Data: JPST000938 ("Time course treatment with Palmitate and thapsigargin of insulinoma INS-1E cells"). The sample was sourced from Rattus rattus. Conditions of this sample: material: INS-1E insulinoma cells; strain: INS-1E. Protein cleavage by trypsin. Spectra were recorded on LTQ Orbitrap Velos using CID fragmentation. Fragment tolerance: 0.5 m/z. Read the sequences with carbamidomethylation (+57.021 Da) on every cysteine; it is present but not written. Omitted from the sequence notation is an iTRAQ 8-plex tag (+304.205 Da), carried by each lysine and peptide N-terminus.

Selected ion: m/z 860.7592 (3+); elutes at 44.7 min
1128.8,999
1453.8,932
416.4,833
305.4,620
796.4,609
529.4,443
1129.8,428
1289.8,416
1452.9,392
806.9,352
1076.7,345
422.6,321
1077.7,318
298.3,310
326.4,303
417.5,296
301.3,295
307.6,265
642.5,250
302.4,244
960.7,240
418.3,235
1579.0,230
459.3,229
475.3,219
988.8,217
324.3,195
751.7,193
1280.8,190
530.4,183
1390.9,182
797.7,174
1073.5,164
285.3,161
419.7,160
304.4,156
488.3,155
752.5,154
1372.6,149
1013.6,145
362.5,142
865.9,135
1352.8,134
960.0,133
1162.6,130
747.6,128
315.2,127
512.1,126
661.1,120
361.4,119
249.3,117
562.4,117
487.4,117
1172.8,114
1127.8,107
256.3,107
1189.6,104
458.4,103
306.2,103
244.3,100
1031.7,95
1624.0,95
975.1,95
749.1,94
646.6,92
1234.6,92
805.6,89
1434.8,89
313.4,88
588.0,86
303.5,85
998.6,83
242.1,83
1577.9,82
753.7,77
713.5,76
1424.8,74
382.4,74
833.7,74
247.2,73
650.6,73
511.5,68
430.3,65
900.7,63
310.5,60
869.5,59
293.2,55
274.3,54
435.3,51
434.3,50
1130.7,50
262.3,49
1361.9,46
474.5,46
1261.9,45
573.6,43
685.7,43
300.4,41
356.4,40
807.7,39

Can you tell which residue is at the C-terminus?
The residue is arginine (R).

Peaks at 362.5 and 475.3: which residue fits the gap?
It works out to 112.8, which fits leucine or isoleucine (L/I) (residue mass 113.1).

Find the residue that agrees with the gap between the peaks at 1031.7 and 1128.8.
The two peaks differ by 97.1; this matches proline (P), residue mass 97.1.

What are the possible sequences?
GLEM(+15.99)DPIDCTPPEYILPGSR
Reliability: 99%

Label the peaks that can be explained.
262.3 y2, 301.3 y3-H2O, 362.5 b1, 416.4 y4, 417.5 y4 isotope, 475.3 b2, 511.5 y5-H2O, 529.4 y5, 530.4 y5 isotope, 642.5 y6, 805.6 y7, 1013.6 y9-H2O, 1031.7 y9, 1076.7 b7, 1128.8 y10, 1129.8 y10 isotope, 1434.8 b10-H2O, 1452.9 b10